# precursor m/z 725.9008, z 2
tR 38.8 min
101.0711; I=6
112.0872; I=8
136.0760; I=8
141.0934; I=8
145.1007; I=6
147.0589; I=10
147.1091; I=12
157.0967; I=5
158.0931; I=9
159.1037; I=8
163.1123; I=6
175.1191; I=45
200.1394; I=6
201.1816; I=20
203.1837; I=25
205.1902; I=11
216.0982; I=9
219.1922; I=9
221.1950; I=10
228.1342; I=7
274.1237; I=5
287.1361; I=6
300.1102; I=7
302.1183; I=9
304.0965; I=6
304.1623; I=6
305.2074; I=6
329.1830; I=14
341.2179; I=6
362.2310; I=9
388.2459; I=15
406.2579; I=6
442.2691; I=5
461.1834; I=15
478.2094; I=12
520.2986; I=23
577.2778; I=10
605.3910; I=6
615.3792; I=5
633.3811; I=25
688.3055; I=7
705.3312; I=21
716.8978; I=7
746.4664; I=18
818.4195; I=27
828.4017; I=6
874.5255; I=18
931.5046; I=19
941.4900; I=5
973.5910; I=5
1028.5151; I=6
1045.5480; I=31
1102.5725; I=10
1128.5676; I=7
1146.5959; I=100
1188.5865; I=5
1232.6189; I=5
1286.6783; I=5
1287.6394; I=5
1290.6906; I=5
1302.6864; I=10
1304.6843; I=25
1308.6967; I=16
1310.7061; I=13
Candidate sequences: {"[iTRAQ8plex]-TNLLQVC[Propionamide]ER": 0.90}
Molecular formula: C54[13C]7H107N18[15N]O19S
Monoisotopic mass: 1449.7917 Da
Error: -3.2 ppm
Bonds covered: 8 of 8
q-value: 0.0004
Neutral mass: 1449.787 Da
Annotated peaks: {"101.0711": "Imm-Q", "112.0872": "Imm-R-NH3", "158.0931": "y1-NH3", "175.1191": "y1", "200.1394": "internal-NL-CO", "228.1342": "internal-NL", "274.1237": "internal-VC[Propionamide]", "287.1361": "y2-NH3", "304.0965": "internal-C[Propionamide]E", "304.1623": "y2", "341.2179": "internal-NLL", "406.2579": "b1", "461.1834": "y3-NH3", "478.2094": "y3", "520.2986": "b2", "577.2778": "y4", "605.3910": "a3", "615.3792": "b3-H2O", "633.3811": "b3", "688.3055": "y5-NH3", "705.3312": "y5", "716.8978": "precursor-H2O 2+", "746.4664": "b4", "818.4195": "y6", "874.5255": "b5", "931.5046": "y7", "973.5910": "b6", "1028.5151": "y8-NH3", "1045.5480": "y8"}

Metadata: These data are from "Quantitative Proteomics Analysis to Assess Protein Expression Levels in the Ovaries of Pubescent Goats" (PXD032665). The sample analysed here came from Capra hircus. Sample conditions: strain: Anhui white goat; material: ovary; itraq mix: prepubertal and pubertal ovaries. For digestion, trypsin was used. Mass spectrometer used: Q Exactive HF.